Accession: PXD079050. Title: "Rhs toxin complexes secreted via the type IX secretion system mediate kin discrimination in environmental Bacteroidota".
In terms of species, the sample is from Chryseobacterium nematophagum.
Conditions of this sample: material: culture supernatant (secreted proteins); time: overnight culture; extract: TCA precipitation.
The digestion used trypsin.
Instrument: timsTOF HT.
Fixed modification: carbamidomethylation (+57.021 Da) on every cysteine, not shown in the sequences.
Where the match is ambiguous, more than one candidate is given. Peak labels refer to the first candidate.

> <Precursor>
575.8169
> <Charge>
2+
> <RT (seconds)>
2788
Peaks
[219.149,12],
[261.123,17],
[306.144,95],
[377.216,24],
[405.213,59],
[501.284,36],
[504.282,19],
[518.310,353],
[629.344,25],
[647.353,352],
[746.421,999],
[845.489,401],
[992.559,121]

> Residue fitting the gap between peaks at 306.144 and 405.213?
The gap comes to 99.069. The residue that fits is valine (V), residue mass 99.068.

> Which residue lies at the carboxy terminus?
R, arginine.

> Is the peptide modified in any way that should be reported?
No modification to report.

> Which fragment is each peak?
y6 = 746.42 | y7 = 845.49 | y4 = 518.31 | y5 = 647.35 | y8 = 992.56 | b3 = 306.14 | b4 = 405.21 | y4-NH3 = 501.28 | y5-H2O = 629.34 | a4 = 377.22 | b5 = 504.28

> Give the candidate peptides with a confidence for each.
{"SAFVVEPFVR": "near certain"}

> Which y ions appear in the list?
y4, y5, y6, y7 and y8.

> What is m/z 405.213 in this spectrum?
The annotation at m/z 405.213 is b4, which stands for the first 4 residues (SAFV), charge 1+.

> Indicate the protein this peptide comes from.
Porin family protein (D1631_11700, A0A3M7TJU4), residues 89 to 98; it is shared, with other genes numbering 1.